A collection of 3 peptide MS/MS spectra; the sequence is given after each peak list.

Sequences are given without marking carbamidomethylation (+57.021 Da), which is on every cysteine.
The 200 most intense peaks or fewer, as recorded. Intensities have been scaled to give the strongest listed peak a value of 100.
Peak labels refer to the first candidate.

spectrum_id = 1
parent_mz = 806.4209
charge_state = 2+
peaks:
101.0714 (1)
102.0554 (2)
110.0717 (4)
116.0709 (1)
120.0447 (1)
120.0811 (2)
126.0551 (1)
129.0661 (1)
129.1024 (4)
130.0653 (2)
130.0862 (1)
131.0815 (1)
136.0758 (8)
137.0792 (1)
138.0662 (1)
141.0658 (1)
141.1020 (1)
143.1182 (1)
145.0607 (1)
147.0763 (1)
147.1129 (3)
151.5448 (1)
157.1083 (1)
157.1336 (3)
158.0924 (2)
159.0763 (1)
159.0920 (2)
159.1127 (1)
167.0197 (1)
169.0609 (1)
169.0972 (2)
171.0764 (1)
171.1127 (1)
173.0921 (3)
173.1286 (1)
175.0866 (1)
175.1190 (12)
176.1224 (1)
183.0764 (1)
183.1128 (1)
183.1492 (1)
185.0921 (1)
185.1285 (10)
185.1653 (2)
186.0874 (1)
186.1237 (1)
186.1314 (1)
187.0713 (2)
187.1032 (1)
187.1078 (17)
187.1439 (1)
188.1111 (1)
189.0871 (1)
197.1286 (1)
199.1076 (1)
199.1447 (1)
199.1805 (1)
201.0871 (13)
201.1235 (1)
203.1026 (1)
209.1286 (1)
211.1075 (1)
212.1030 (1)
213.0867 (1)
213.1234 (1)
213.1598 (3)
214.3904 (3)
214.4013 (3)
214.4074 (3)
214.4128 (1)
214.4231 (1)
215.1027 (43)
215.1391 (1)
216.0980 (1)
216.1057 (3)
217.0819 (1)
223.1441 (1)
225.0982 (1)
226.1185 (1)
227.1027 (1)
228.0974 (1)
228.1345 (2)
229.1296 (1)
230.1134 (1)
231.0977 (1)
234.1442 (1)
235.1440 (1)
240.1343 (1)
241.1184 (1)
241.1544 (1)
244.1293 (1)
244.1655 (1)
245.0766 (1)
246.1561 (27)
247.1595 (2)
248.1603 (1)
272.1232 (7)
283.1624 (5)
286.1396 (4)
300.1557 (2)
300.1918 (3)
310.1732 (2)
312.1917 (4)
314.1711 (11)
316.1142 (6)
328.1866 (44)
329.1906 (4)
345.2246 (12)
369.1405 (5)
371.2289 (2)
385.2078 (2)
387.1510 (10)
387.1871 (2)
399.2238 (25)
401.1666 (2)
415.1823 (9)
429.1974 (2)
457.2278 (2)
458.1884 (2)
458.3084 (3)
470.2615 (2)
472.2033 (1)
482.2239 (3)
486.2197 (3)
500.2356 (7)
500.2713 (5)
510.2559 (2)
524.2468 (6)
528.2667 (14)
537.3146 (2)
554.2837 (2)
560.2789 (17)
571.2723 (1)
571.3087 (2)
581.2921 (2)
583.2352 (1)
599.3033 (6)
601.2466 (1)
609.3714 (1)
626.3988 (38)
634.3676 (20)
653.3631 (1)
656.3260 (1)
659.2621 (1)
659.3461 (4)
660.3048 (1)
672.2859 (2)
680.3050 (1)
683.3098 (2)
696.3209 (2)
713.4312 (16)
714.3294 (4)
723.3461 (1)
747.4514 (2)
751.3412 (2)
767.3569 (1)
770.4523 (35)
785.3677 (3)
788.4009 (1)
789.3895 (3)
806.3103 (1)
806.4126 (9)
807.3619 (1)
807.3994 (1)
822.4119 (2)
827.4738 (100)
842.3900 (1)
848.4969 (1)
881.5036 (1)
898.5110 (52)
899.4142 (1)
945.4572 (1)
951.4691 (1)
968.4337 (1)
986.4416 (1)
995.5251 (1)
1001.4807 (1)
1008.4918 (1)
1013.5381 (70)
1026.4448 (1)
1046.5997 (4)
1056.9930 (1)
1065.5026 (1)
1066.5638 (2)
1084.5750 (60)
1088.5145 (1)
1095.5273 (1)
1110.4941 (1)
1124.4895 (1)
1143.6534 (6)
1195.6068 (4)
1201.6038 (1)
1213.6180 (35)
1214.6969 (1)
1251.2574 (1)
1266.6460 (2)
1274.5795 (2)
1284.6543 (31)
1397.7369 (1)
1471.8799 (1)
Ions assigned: 827.4738 is y9 | 1013.5381 is y11 | 1084.5750 is y12 | 898.5110 is y10 | 328.1866 is b3 | 215.1027 is b2 | 626.3988 is y6 | 1213.6180 is y13 | 770.4523 is y8 | 1284.6543 is y14 | 246.1561 is y2 | 399.2238 is b4 | 187.1078 is a2 | 713.4312 is y7 | 528.2667 is b5 | 201.0871 is AE internal | 345.2246 is y3 | 175.1190 is y1 | 314.1711 is IAE internal | 387.1510 is AEAD internal | 185.1285 is IA internal | 272.1232 is AEA internal | 599.3033 is b6 | 316.1142 is EAD internal | 500.2713 is a5 | 1195.6068 is y13-H2O | 329.1906 is b3 iso1 | 714.3294 is b7 | 213.1598 is VI internal | 157.1336 is IA-CO internal | 173.0921 is AE-CO internal | 458.3084 is y4 | 785.3677 is b8 | 300.1918 is a3 | 216.1057 is b2 iso1 | 385.2078 is IAEA internal | 371.2289 is a4 | 158.0924 is y1-NH3 | 247.1595 is y2 iso1 | 185.1653 is VI-CO internal | 310.1732 is b3-H2O | 1066.5638 is y12-H2O | 510.2559 is b5-H2O | 187.0713 is AD internal | 571.3087 is a6 | 1266.6460 is y14-H2O | 169.0972 is PA internal | 102.0554 is imm. E | 696.3209 is b7-H2O | 581.2921 is b6-H2O | 101.0714 is AG-CO internal | 995.5251 is y11-H2O | 186.0874 is AGG internal | 229.1296 is y2-NH3 | 609.3714 is y6-NH3 | 183.0764 is AE-H2O internal | 767.3569 is b8-H2O | 159.0763 is AD-CO internal | 171.1127 is VA internal | 129.0661 is AG internal | 185.0921 is SP internal | 188.1111 is a2 iso1 | 842.3900 is b9 | 899.4142 is b10 | 986.4416 is b11 | 145.0607 is GS internal | 176.1224 is y1 iso1 | 143.1182 is VA-CO internal | 1397.7369 is y15 | 968.4337 is b11-H2O | 157.1083 is y1-H2O | 141.1020 is PA-CO internal | 248.1603 is y2 iso2
Interpretation: DVIAEADAGGSPALVAR (99%)
Formula: C68H114N20O25; Order not shown by the fragments: D1-V2, P12-A13

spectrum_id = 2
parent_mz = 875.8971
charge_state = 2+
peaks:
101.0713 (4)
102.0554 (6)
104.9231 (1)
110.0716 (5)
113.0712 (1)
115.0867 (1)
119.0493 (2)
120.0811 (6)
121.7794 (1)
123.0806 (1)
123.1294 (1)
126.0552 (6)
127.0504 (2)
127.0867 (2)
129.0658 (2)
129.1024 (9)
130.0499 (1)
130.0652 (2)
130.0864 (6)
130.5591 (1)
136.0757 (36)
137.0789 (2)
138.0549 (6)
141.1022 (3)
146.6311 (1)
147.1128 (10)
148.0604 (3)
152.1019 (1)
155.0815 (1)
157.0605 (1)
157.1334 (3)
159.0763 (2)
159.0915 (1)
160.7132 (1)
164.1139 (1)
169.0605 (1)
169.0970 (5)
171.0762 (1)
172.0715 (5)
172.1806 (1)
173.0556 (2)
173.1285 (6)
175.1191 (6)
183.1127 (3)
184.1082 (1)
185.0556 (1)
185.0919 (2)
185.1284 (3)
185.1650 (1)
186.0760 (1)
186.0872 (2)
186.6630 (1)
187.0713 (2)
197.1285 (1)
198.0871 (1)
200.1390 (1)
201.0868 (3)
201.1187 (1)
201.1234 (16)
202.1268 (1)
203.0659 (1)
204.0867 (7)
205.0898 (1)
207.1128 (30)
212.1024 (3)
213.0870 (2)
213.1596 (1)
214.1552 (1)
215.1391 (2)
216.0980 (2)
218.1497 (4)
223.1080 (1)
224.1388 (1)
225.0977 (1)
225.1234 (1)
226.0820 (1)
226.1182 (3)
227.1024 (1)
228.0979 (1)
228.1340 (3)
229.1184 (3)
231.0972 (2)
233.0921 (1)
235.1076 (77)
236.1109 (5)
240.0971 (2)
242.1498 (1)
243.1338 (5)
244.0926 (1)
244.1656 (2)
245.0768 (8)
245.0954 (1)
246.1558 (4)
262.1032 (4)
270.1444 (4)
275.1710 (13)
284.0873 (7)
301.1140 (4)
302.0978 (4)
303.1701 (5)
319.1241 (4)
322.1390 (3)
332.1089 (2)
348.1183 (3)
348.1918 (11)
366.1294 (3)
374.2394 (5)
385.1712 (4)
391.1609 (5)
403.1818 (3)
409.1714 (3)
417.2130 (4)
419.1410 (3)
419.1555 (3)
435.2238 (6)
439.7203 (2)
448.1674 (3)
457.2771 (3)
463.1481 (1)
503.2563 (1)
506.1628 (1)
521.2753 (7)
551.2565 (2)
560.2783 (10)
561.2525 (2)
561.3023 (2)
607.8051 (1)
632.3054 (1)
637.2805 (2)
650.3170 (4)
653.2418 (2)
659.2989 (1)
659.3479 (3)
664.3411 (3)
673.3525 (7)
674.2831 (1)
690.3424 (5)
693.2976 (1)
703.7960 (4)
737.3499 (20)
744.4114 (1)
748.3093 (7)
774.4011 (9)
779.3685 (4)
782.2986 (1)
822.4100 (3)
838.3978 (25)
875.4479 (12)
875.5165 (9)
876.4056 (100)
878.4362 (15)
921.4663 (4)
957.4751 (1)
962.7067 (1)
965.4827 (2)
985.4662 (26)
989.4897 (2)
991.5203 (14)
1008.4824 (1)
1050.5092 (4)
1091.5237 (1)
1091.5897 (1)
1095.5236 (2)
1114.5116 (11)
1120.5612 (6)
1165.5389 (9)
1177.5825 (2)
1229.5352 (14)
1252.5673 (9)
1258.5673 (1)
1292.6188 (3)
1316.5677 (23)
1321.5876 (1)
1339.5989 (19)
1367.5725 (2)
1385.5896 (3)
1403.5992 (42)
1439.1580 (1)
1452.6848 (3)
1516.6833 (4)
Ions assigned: 235.1076 is b2 | 1403.5992 is y13 | 136.0757 is imm. Y | 207.1128 is a2 | 985.4662 is y9 | 838.3978 is y8 | 1316.5677 is y12 | 737.3499 is y7 | 1339.5989 is y13-CH4SO | 201.1234 is y2-NH3 | 1229.5352 is y11 | 275.1710 is y3 | 348.1918 is b3 | 1114.5116 is y10 | 147.1128 is y1 | 1165.5389 is y11-CH4SO | 129.1024 is y1-H2O | 774.4011 is y8-CH4SO | 1252.5673 is y12-CH4SO | 245.0768 is DE internal | 673.3525 is y7-CH4SO | 521.2753 is y5 | 748.3093 is b7-H2O | 435.2238 is b4 | 120.0811 is imm. F | 130.0864 is y1-NH3 | 102.0554 is imm. E | 374.2394 is y4 | 236.1109 is b2 iso1 | 650.3170 is y6 | 1516.6833 is y14 | 417.2130 is b4-H2O | 1050.5092 is y10-CH4SO | 101.0713 is GA-CO internal | 218.1497 is y2 | 921.4663 is y9-CH4SO | 1385.5896 is y13-H2O | 1452.6848 is y14-CH4SO | 419.1410 is SSDE internal | 185.1284 is AI internal | 228.1340 is VGA internal | 403.1818 is ISSD internal | 157.1334 is AI-CO internal | 457.2771 is y5-CH4SO | 332.1089 is SDE internal | 137.0789 is imm. Y iso1 | 637.2805 is b6 | 129.0658 is GA internal | 203.0659 is SD internal | 202.1268 is y2-NH3 iso1 | 200.1390 is y2-H2O | 185.0556 is SD-H2O internal | 693.2976 is y13-H2O^2 | 632.3054 is y6-H2O
Interpretation: YAISSDEFTSEM[+15.9949]VGAK (99%)
Formula: C75H115N17O29S; Order not shown by the fragments: Y1-A2

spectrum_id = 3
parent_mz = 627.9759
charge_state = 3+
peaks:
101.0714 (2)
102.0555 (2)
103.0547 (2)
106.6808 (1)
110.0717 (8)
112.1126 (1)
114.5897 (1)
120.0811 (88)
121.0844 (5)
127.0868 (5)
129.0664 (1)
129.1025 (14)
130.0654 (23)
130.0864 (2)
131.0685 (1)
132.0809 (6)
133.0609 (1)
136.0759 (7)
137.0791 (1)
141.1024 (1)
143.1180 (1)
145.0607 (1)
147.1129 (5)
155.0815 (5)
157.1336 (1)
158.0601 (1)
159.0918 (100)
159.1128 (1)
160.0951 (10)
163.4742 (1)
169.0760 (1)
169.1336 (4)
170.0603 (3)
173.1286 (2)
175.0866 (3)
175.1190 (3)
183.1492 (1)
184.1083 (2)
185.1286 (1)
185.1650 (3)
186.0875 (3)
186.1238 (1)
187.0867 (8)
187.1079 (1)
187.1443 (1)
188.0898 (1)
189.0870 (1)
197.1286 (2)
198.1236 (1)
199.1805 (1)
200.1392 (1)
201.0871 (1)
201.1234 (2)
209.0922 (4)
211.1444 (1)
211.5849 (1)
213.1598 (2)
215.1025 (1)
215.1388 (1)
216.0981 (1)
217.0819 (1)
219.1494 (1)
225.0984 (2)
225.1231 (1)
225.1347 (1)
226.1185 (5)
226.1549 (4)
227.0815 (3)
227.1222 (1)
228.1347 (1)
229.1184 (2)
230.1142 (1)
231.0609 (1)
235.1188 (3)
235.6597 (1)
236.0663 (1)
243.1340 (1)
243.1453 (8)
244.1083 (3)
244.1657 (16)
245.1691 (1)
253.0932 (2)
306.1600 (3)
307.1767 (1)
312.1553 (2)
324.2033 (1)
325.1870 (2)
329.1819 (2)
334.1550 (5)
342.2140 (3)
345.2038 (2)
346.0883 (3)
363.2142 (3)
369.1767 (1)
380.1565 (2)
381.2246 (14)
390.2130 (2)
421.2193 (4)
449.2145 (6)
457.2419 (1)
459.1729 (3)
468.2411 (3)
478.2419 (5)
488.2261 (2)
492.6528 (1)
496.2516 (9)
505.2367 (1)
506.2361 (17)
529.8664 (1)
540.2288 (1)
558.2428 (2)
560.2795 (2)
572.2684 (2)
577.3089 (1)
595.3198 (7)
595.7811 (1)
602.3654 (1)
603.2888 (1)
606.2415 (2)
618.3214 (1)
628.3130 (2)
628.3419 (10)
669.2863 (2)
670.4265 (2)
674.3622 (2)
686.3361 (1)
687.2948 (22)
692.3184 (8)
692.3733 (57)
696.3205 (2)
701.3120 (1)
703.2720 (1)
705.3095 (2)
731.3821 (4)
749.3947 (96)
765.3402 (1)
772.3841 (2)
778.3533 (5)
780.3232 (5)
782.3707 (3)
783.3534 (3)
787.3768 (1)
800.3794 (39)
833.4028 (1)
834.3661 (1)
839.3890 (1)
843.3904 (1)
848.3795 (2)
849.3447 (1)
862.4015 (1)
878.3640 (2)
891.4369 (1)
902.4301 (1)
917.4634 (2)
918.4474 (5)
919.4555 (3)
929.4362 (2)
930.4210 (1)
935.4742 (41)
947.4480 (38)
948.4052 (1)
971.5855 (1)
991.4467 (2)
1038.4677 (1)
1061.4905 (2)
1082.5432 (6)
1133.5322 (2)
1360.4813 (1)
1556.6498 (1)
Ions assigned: 159.0918 is imm. W | 749.3947 is y7 | 120.0811 is imm. F | 692.3733 is y6 | 935.4742 is y8 | 800.3794 is b7 | 947.4480 is b8 | 687.2948 is b6 | 244.1657 is y2 | 381.2246 is y3 | 129.1025 is y1-H2O | 160.0951 is imm. W iso1 | 496.2516 is y4 | 243.1453 is b2 | 110.0717 is imm. H | 595.3198 is y5 | 1082.5432 is y9 | 449.2145 is PVDH internal | 918.4474 is y8-NH3 | 121.0844 is imm. F iso1 | 127.0868 is GP-CO internal | 147.1129 is y1 | 155.0815 is GP internal | 478.2419 is y4-H2O | 226.1185 is b2-NH3 | 334.1550 is FW internal | 731.3821 is y7-H2O | 169.1336 is PV-CO internal | 226.1549 is y2-H2O | 235.1188 is HP internal | 468.2411 is y8^2 | 346.0883 is DDD internal | 342.2140 is b3 | 244.1083 is WG internal | 459.1729 is DDDL internal | 782.3707 is b7-H2O | 306.1600 is FW-CO internal | 363.2142 is y3-H2O | 919.4555 is a8 | 783.3534 is b7-NH3 | 929.4362 is b8-H2O | 1133.5322 is b9 | 253.0932 is DH internal | 669.2863 is b6-H2O | 572.2684 is b5 | 674.3622 is y6-H2O | 312.1553 is PVD internal | 488.2261 is FWGP internal | 201.1234 is DL-CO internal | 225.0984 is DH-CO internal | 917.4634 is y8-H2O | 197.1286 is PV internal | 325.1870 is b3-NH3 | 772.3841 is a7 | 229.1184 is DL internal | 130.0864 is y1-NH3 | 324.2033 is b3-H2O | 369.1767 is GPVD internal | 457.2419 is b4 | 930.4210 is b8-NH3 | 595.7811 is b10^2 | 245.1691 is y2 iso1 | 225.1347 is b2-H2O | 227.1222 is b2-NH3 iso1 | 231.0609 is DD internal | 215.1025 is VD internal | 577.3089 is y5-H2O | 187.1079 is VD-CO internal
Interpretation: NKVDDDLFWGPVDHPK (99%)
Formula: C86H124N22O26; Order not shown by the fragments: N1-K2

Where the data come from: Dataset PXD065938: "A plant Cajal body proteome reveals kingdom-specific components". Sampled organism(s): Nicotiana benthamiana. Digestion was done with trypsin. These are deconvoluted peaks, so an ion of higher charge, the precursor included, can appear at its 1+ m/z.